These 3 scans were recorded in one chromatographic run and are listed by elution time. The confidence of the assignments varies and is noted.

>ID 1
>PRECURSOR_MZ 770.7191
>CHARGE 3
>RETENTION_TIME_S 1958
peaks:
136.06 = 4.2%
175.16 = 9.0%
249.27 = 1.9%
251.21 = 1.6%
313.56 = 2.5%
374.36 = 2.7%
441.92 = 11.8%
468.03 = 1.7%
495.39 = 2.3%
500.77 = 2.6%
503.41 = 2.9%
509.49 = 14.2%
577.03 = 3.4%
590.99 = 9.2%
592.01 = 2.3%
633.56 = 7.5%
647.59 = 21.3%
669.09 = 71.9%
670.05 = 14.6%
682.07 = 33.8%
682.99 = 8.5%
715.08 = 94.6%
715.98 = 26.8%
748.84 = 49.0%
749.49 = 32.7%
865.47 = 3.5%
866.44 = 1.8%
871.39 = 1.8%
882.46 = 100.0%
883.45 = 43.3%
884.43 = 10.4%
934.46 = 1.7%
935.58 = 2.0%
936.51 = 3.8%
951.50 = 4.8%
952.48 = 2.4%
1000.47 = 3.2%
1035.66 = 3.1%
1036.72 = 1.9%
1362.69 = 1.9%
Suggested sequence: unassigned

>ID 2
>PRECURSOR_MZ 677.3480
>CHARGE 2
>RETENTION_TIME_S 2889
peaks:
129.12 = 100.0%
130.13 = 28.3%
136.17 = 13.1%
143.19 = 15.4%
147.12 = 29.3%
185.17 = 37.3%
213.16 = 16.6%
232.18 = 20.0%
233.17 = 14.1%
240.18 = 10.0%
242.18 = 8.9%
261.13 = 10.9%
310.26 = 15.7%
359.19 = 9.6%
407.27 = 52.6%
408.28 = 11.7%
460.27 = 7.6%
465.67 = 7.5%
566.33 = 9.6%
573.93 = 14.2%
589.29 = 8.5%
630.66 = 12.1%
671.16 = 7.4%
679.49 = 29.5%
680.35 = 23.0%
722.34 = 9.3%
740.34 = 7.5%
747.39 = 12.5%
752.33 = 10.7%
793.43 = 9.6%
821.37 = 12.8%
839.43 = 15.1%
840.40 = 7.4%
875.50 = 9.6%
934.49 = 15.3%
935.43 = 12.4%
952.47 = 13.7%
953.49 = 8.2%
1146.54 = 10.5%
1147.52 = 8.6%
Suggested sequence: unknown

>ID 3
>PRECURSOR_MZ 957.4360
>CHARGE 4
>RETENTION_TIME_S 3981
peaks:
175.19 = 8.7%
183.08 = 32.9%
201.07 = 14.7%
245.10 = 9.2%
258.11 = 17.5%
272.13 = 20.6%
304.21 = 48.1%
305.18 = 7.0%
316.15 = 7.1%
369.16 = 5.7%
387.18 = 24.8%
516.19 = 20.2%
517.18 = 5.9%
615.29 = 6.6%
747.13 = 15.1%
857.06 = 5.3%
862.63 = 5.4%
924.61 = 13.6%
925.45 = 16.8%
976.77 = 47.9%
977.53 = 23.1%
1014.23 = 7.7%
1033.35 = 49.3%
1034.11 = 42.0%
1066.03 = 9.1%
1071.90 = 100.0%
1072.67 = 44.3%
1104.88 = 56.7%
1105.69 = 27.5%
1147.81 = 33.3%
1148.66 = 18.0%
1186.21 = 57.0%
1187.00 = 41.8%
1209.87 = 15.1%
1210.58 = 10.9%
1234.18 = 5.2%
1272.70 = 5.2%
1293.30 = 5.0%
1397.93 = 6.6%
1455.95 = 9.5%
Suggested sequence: none found

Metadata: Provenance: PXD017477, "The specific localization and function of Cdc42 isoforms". The sample was obtained from Homo sapiens. The sample: strain: HEK; material: cell lysate; extract: GFP-Trap immunoprecipitation, on-bead trypsin/LysC digest; time: 2 days after transfection. Peptides were produced with trypsin as the protease. Data were collected with HCD fragmentation on Orbitrap Fusion. Low-resolution MS/MS; allow 0.5 m/z on fragment masses.